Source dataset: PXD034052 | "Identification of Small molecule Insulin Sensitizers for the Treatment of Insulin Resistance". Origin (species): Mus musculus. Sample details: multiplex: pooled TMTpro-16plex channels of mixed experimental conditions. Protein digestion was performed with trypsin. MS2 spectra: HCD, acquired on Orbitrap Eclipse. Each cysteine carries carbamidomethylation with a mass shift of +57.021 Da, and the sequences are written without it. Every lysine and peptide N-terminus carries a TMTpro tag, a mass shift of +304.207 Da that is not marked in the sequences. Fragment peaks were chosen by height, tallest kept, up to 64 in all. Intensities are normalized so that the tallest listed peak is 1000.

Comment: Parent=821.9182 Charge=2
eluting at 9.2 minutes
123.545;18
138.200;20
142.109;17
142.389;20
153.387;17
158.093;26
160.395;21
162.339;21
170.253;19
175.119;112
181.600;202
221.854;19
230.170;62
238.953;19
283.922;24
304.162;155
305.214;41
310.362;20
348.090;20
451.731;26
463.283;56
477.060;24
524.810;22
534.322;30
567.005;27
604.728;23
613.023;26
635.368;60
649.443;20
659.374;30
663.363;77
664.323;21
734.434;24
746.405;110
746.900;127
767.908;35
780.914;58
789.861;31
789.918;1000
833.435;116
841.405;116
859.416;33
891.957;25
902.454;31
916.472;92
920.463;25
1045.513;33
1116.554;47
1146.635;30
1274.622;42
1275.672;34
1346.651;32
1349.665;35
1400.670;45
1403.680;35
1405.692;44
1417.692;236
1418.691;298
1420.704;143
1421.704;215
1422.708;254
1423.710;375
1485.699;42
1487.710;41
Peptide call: GTAEM[+15.9949]SSILEER (very likely, 90%)
Monoisotopic mass: 1641.8204 Da | Precursor mass error: +0.9 ppm | Intensity explained: 41% | Backbone bonds with an ion: 8 of 11 | From protein: ATP synthase F(1) complex subunit alpha, mitochondrial (Atp5f1a, Q03265) | Species: Mus musculus
Explained peaks:
158.093 → y1-NH3
175.119 → y1
304.162 → y2
305.214 → cleaved tag
463.283 → b2
534.322 → b3
635.368 → a4
659.374 → y5
663.363 → b4
746.405 → y6
789.918 → parent-CH4SO^2
833.435 → y7
916.472 → y8-CH4SO
920.463 → b7-CH4SO
1045.513 → y9-CH4SO
1116.554 → y10-CH4SO
1146.635 → b9-CH4SO
1275.672 → b10-CH4SO